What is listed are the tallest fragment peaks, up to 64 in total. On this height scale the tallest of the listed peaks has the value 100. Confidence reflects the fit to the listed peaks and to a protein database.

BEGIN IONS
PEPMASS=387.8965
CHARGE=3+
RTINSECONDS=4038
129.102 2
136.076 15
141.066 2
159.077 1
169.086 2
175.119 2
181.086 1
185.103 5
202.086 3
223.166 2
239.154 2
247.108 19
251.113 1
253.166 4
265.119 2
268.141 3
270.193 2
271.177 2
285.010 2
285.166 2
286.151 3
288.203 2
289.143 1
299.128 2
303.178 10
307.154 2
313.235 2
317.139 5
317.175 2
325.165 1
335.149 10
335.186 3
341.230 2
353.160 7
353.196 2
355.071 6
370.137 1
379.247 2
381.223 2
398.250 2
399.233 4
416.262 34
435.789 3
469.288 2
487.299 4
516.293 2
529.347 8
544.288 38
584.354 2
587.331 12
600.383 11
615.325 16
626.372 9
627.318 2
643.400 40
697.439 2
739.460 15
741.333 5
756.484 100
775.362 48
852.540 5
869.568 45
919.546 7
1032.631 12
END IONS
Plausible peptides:
1. EYIRALQRL, 0.99
Formula: C52H88N16O14
Error: +0.9 ppm
Share of listed intensity explained: 56%
From protein: Achaete-scute homolog 2 (ASCL2, Q99929)
Fragment assignments:
| m/z | ion |
|---|---|
| 288.203 | y2 |
| 416.262 | y3 |
| 529.347 | y4 |
| 600.383 | y5 |
| 756.484 | y6 |
| 869.568 | y7 |
| 1032.631 | y8 |
| 317.175 | b5++ |
| 270.193 | y2-H2O |
| 271.177 | y2-NH3 |
| 398.250 | y3-H2O |
| 399.233 | y3-NH3 |
| 739.460 | y6-NH3 |
| 852.540 | y7-NH3 |
| 544.288 | b4-H2O |
| 615.325 | b5-H2O |
| 265.119 | a2 |
| 285.166 | int QR |
| 341.230 | int IRA |
| 469.288 | int RALQ |
| 136.076 | immonium Y |

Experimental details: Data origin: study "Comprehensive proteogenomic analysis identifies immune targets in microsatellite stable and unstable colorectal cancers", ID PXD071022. In terms of species, the sample is from Homo sapiens. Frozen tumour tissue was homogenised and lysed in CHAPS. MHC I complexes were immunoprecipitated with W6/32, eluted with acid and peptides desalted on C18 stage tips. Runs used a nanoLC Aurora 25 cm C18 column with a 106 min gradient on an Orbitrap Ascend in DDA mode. The sample: material: primary tumor tissue (sigmoid colon); clinical group: colon adenocarcinoma; extract: HLA class I peptides (W6/32 immunoprecipitation). Prep note: protease digestion skipped. Instrument = Orbitrap Ascend.